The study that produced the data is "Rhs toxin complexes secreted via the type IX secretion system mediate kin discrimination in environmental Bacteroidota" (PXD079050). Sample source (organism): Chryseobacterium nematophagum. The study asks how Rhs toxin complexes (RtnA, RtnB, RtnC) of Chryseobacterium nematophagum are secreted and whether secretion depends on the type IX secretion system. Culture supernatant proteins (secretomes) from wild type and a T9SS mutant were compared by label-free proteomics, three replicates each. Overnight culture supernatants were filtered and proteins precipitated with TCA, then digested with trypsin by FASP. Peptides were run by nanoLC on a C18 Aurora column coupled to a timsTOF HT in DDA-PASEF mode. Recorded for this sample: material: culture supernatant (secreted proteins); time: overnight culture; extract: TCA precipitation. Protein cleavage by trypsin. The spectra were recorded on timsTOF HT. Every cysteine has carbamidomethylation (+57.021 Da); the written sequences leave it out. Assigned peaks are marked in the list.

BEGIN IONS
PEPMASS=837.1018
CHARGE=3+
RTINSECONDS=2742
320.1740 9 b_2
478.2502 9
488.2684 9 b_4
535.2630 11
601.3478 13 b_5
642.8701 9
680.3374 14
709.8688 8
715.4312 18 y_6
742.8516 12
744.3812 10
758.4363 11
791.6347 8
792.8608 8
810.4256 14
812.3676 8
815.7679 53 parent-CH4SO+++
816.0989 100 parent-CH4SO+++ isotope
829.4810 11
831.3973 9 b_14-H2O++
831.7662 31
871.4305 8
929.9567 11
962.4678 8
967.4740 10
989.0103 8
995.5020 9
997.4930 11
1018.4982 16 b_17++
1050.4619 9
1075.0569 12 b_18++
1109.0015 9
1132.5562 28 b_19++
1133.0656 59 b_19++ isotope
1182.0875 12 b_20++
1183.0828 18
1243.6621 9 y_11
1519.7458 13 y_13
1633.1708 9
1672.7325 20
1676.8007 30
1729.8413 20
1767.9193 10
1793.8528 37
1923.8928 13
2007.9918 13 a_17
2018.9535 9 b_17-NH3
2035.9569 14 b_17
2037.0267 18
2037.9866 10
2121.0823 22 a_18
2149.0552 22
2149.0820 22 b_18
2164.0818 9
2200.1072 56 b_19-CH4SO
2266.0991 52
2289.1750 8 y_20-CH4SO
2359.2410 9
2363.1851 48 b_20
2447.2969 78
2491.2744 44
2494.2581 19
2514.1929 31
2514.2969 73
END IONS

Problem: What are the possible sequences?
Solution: RYPAIIFEM[Oxidation]EREAGDQILDVK, 99%

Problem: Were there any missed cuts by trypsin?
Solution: The sequence shows 2: after R1 and R11.